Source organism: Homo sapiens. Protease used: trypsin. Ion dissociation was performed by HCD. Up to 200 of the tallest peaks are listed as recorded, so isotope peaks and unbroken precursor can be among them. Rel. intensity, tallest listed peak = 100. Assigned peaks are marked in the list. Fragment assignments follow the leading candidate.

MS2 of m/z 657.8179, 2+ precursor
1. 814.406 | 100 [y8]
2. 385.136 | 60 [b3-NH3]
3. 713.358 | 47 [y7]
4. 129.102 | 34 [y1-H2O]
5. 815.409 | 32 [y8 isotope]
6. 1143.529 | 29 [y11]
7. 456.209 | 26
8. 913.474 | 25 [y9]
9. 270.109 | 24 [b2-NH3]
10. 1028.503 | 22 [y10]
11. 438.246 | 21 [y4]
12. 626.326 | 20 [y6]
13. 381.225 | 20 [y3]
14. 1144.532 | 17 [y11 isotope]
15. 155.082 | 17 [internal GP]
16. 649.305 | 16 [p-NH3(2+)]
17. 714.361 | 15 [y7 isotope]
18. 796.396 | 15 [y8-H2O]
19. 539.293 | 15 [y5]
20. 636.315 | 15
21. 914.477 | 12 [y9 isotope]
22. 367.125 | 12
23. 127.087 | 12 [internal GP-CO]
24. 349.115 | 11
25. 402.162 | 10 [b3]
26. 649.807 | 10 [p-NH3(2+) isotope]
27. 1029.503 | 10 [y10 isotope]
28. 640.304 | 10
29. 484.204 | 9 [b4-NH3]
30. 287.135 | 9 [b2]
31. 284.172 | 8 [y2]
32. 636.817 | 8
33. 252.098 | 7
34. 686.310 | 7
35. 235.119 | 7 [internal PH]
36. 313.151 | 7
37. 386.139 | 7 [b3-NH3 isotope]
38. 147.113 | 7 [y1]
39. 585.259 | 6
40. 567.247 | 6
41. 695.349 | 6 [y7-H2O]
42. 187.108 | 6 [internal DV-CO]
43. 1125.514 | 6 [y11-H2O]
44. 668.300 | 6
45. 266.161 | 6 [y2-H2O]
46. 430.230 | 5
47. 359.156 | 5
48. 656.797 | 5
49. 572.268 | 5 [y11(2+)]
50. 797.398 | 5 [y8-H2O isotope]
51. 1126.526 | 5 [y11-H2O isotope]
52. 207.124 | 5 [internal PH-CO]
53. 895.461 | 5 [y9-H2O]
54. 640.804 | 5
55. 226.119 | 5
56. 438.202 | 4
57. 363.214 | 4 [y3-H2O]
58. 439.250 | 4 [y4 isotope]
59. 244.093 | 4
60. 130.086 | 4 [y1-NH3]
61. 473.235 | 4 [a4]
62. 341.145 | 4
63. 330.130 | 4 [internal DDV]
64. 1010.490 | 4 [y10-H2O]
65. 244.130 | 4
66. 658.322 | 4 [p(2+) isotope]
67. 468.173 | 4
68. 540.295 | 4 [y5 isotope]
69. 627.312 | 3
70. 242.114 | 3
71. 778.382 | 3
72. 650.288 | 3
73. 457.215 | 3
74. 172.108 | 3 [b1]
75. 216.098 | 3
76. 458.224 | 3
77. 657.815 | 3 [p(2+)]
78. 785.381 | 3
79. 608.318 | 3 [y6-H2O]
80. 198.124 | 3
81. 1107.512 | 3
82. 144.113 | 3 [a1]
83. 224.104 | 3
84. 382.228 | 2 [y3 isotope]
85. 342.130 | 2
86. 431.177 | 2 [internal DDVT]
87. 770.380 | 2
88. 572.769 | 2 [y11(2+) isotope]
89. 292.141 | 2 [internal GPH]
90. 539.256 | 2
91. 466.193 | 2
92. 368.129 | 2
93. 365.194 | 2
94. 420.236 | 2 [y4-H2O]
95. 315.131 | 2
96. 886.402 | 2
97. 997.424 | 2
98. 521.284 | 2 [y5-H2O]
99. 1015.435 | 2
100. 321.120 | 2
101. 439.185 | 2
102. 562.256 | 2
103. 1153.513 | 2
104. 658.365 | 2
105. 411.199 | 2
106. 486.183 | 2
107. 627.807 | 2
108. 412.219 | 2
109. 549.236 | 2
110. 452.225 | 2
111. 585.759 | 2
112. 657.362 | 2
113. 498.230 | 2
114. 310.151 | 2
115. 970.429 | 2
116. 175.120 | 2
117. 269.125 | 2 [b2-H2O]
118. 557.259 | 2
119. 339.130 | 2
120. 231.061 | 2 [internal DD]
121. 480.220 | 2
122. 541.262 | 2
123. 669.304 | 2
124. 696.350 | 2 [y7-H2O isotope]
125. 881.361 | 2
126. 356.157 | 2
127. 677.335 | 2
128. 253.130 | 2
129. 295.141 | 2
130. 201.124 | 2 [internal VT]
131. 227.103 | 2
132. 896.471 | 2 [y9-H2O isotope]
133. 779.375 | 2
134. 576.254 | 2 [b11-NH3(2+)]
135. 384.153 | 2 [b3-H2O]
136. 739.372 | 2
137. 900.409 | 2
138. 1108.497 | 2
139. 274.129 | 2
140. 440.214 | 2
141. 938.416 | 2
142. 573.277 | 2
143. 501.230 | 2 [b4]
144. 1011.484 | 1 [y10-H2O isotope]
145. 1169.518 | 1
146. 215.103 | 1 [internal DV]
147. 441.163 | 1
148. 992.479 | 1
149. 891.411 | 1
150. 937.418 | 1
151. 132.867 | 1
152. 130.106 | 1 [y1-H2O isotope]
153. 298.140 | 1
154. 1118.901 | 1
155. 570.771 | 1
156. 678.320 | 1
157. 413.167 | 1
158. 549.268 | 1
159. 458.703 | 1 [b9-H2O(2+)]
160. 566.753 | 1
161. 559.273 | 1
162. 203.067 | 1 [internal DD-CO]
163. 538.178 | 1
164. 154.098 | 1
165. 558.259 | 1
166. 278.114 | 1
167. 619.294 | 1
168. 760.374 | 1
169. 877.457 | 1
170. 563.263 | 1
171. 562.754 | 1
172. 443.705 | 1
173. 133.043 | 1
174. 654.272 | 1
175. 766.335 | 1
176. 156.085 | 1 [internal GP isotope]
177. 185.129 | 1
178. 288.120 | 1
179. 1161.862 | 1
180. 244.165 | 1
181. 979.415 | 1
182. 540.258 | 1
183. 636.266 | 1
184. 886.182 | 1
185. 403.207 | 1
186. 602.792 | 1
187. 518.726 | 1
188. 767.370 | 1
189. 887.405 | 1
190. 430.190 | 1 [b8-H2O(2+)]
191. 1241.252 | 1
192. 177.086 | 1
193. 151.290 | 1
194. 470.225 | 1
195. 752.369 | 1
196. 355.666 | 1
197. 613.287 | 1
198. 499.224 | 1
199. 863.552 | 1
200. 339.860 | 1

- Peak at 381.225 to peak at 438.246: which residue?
  The spacing comes out at 57.021. That corresponds to glycine (G), residue mass 57.021.

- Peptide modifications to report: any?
  Yes. On the peptide: carbamylation on the N-terminus.

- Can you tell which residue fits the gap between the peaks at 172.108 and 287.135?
  Between the peaks lies a gap of 115.027, matching aspartate (D), for which the residue mass is 115.027.

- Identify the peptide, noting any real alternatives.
  [Carbamyl]-KDDVTSSTGPHK - confident